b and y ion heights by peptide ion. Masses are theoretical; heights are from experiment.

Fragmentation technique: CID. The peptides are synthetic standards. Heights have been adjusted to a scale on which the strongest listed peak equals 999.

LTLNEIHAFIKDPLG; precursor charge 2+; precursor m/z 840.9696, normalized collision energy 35
[286.176, 281] "y3"
[328.223, 2] "b3"
[395.229, 6] "y7++"
[401.203, 153] "y4"
[411.229, 5] "b7++"
[430.747, 4] "y8++"
[442.266, 31] "b4"
[499.277, 12] "y9++"
[520.282, 6] "b9++"
[529.298, 399] "y5"
[571.309, 82] "b5"
[620.340, 13] "y11++"
[640.872, 51] "b11++"
[642.382, 217] "y6"
[677.362, 103] "y12++"
[684.393, 74] "b6"
[698.385, 579] "b12++"
[733.904, 194] "y13++"
[746.912, 125] "b13++"
[784.428, 118] "y14++"
[789.451, 436] "y7"
[803.454, 999] "b14++"
[821.452, 145] "b7"
[860.488, 146] "y8"
[892.489, 265] "b8"
[997.547, 334] "y9"
[1039.557, 329] "b9"
[1110.631, 115] "y10"
[1152.641, 637] "b10"
[1239.673, 32] "y11"
[1280.736, 245] "b11"
[1353.716, 26] "y12"
[1395.763, 539] "b12"
[1466.800, 10] "y13"
[1492.816, 2] "b13"
[1567.848, 1] "y14"

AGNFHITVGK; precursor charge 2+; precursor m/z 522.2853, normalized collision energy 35
[147.113, 21] "y1"
[204.134, 387] "y2"
[243.109, 214] "b3"
[259.171, 4] "y5++"
[264.122, 2] "b5++"
[303.203, 289] "y3"
[320.664, 1] "b6++"
[327.700, 90] "y6++"
[371.188, 28] "b7++"
[390.177, 141] "b4"
[401.235, 208] "y7++"
[404.250, 787] "y4"
[449.233, 552] "b9++"
[458.256, 778] "y8++"
[486.767, 779] "y9++"
[517.334, 133] "y5"
[527.236, 89] "b5"
[640.320, 500] "b6"
[654.393, 999] "y6"
[741.368, 205] "b7"
[801.462, 355] "y7"
[840.436, 374] "b8"
[897.458, 265] "b9"
[915.505, 195] "y8"
[972.526, 6] "y9"

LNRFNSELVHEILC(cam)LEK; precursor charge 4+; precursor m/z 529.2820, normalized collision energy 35
[192.621, 6] "b3++"
[195.123, 1] "y3++"
[228.134, 22] "b2"
[266.156, 6] "b4++"
[275.139, 8] "y4++"
[276.155, 13] "y2"
[323.177, 58] "b5++"
[331.681, 25] "y5++"
[366.693, 26] "b6++"
[380.874, 2] "y9+++"
[384.235, 41] "b3"
[388.223, 14] "y6++"
[389.239, 32] "y3"
[418.569, 34] "y10+++"
[431.214, 73] "b7++"
[447.230, 68] "b11+++"
[452.744, 18] "y7++"
[461.583, 15] "y11+++"
[484.925, 39] "b12+++"
[487.756, 68] "b8++"
[490.594, 68] "y12+++"
[522.619, 53] "b13+++"
[531.304, 1] "b4"
[549.270, 115] "y4"
[570.808, 267] "y9++"
[575.963, 11] "b14+++"
[577.631, 10] "y14+++"
[605.820, 30] "b10++"
[613.658, 14] "b15+++"
[627.350, 681] "y10++"
[629.665, 337] "y15+++"
[645.347, 80] "b5"
[656.672, 15] "b16+++"
[662.354, 397] "y5"
[667.679, 999] "y16+++"
[670.341, 78] "b11++"
[691.871, 342] "y11++"
[726.883, 83] "b12++"
[732.379, 24] "b6"
[735.387, 443] "y12++"
[775.438, 77] "y6"
[783.425, 64] "b13++"
[792.409, 99] "y13++"
[861.421, 11] "b7"
[863.441, 25] "b14++"
[865.943, 25] "y14++"
[904.481, 52] "y7"
[919.983, 19] "b15++"
[974.505, 5] "b8"
[1041.540, 24] "y8"
[1073.574, 7] "b9"
[1140.608, 2] "y9"
[1210.633, 1] "b10"
[1253.692, 1] "y10"
[1339.675, 1] "b11"

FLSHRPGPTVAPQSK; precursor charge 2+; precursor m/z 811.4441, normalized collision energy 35
[234.145, 24] "y2"
[261.160, 12] "b2"
[362.203, 8] "y3"
[398.217, 2] "b7++"
[414.235, 5] "y8++"
[459.256, 478] "y4"
[485.251, 41] "b4"
[497.267, 15] "b9++"
[530.293, 211] "y5"
[546.801, 43] "b10++"
[569.322, 40] "y11++"
[582.320, 119] "b11++"
[629.362, 70] "y6"
[630.846, 32] "b12++"
[637.852, 74] "y12++"
[641.352, 605] "b5"
[681.368, 436] "y13++"
[694.875, 236] "b13++"
[730.409, 22] "y7"
[738.391, 256] "b14++"
[738.405, 256] "b6"
[795.426, 64] "b7"
[827.462, 31] "y8"
[884.484, 16] "y9"
[892.479, 2] "b8"
[981.536, 627] "y10"
[993.526, 30] "b9"
[1092.595, 314] "b10"
[1137.637, 163] "y11"
[1163.632, 999] "b11"
[1260.685, 12] "b12"
[1274.696, 14] "y12"
[1361.728, 36] "y13"
[1388.743, 60] "b13"
[1474.812, 2] "y14"
[1475.775, 1] "b14"

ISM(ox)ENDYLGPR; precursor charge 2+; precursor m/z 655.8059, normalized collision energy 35
[201.123, 16] "b2"
[272.172, 132] "y2"
[303.174, 1] "y5++"
[329.193, 786] "y3"
[348.159, 26] "b3"
[442.277, 352] "y4"
[477.201, 84] "b4"
[482.230, 5] "y8++"
[555.748, 999] "y9++"
[591.244, 94] "b5"
[599.264, 840] "y10++"
[605.341, 318] "y5"
[706.271, 108] "b6"
[720.367, 217] "y6"
[834.410, 421] "y7"
[869.335, 119] "b7"
[963.453, 460] "y8"
[982.419, 251] "b8"
[1039.440, 54] "b9"
[1110.488, 126] "y9"
[1136.493, 5] "b10"
[1197.521, 72] "y10"

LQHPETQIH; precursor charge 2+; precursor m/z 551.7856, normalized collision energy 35
[156.077, 22] "y1"
[242.150, 75] "b2"
[269.161, 26] "y2"
[303.156, 1] "b5++"
[314.158, 1] "y5++"
[353.680, 5] "b6++"
[362.685, 95] "y6++"
[379.209, 447] "b3"
[397.219, 7] "y3"
[417.709, 4] "b7++"
[431.214, 999] "y7++"
[474.251, 7] "b8++"
[476.262, 2] "b4"
[495.244, 23] "y8++"
[498.267, 46] "y4"
[605.304, 24] "b5"
[627.310, 37] "y5"
[706.352, 83] "b6"
[724.362, 794] "y6"
[834.410, 40] "b7"
[861.421, 286] "y7"
[947.495, 214] "b8"
[989.480, 1] "y8"

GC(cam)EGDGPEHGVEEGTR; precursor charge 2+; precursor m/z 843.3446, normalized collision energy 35
[276.167, 2] "y2"
[333.188, 144] "y3"
[347.102, 37] "b3"
[404.123, 11] "b4"
[442.715, 109] "y8++"
[462.231, 178] "y4"
[470.167, 1] "b9++"
[498.677, 32] "b10++"
[507.236, 8] "y9++"
[519.150, 160] "b5"
[548.212, 2] "b11++"
[555.762, 47] "y10++"
[576.172, 20] "b6"
[584.273, 973] "y11++"
[591.273, 276] "y5"
[612.733, 5] "b12++"
[641.787, 74] "y12++"
[670.297, 431] "y13++"
[673.225, 10] "b7"
[690.342, 88] "y6"
[705.765, 6] "b14++"
[734.819, 159] "y14++"
[747.363, 827] "y7"
[756.289, 12] "b15++"
[802.267, 58] "b8"
[814.834, 32] "y15++"
[884.422, 461] "y8"
[939.326, 370] "b9"
[996.348, 75] "b10"
[1013.465, 50] "y9"
[1095.416, 201] "b11"
[1110.517, 238] "y10"
[1167.539, 999] "y11"
[1224.459, 197] "b12"
[1282.566, 33] "y12"
[1339.587, 52] "y13"
[1353.501, 136] "b13"
[1410.523, 15] "b14"
[1468.630, 21] "y14"
[1511.570, 33] "b15"

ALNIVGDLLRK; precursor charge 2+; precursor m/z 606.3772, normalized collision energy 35
[185.128, 38] "b2"
[299.171, 345] "b3"
[303.214, 48] "y2"
[322.708, 2] "y5++"
[351.219, 8] "y6++"
[412.255, 234] "b4"
[416.298, 55] "y3"
[457.295, 43] "y8++"
[511.324, 124] "b5"
[514.317, 474] "y9++"
[529.382, 368] "y4"
[533.324, 21] "b10++"
[568.345, 19] "b6"
[570.859, 81] "y10++"
[644.409, 116] "y5"
[683.372, 149] "b7"
[701.430, 999] "y6"
[796.456, 18] "b8"
[800.499, 980] "y7"
[909.540, 13] "b9"
[913.583, 149] "y8"
[1027.626, 109] "y9"
[1065.641, 72] "b10"
[1140.710, 1] "y10"

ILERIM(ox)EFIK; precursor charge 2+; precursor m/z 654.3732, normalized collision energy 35
[227.175, 45] "b2"
[260.197, 148] "y2"
[342.175, 8] "y5++"
[356.218, 31] "b3"
[407.265, 432] "y3"
[451.244, 77] "b7++"
[476.768, 271] "y7++"
[512.319, 156] "b4"
[524.778, 304] "b8++"
[536.308, 128] "y4"
[541.289, 176] "y8++"
[581.320, 134] "b9++"
[597.831, 266] "y9++"
[625.403, 158] "b5"
[683.343, 48] "y5"
[772.439, 148] "b6"
[796.427, 102] "y6"
[901.481, 712] "b7"
[952.528, 52] "y7"
[1048.550, 781] "b8"
[1081.571, 71] "y8"
[1161.634, 999] "b9"
[1194.655, 7] "y9"

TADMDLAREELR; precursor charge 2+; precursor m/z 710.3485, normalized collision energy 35
[288.119, 424] "b3"
[288.203, 424] "y2"
[387.217, 10] "y6++"
[417.246, 55] "y3"
[419.159, 4] "b4"
[443.759, 630] "y7++"
[501.272, 31] "y8++"
[502.229, 11] "b9++"
[534.186, 25] "b5"
[546.288, 66] "y4"
[566.751, 999] "b10++"
[566.793, 999] "y9++"
[623.293, 12] "b11++"
[624.306, 106] "y10++"
[647.271, 18] "b6"
[659.825, 23] "y11++"
[718.308, 4] "b7"
[773.426, 12] "y6"
[874.409, 37] "b8"
[886.510, 24] "y7"
[1001.537, 9] "y8"
[1003.451, 89] "b9"
[1132.494, 574] "b10"
[1132.578, 574] "y9"
[1245.578, 105] "b11"
[1247.605, 5] "y10"
[1318.642, 1] "y11"

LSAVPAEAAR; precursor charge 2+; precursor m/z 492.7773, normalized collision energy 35
[175.119, 7] "y1"
[201.123, 33] "b2"
[246.156, 3] "y2"
[259.140, 4] "y5++"
[272.160, 62] "b3"
[307.666, 26] "y6++"
[317.193, 10] "y3"
[357.201, 11] "y7++"
[371.229, 431] "b4"
[392.719, 11] "y8++"
[436.235, 9] "y9++"
[446.236, 7] "y4"
[468.282, 6] "b5"
[517.273, 9] "y5"
[539.319, 4] "b6"
[614.326, 999] "y6"
[668.361, 5] "b7"
[713.394, 46] "y7"
[739.398, 3] "b8"
[784.431, 128] "y8"
[810.436, 6] "b9"
[871.463, 12] "y9"

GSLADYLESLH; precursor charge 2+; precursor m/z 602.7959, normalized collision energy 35
[258.145, 106] "b3"
[269.161, 40] "y2"
[329.182, 208] "b4"
[356.193, 453] "y3"
[381.195, 15] "y6++"
[438.709, 5] "y7++"
[444.209, 175] "b5"
[474.227, 15] "y8++"
[485.235, 639] "y4"
[530.769, 557] "y9++"
[574.285, 30] "y10++"
[598.320, 8] "y5"
[607.272, 8] "b6"
[720.356, 404] "b7"
[761.383, 478] "y6"
[849.399, 337] "b8"
[876.410, 999] "y7"
[936.431, 43] "b9"
[947.447, 650] "y8"
[1049.515, 52] "b10"
[1060.531, 39] "y9"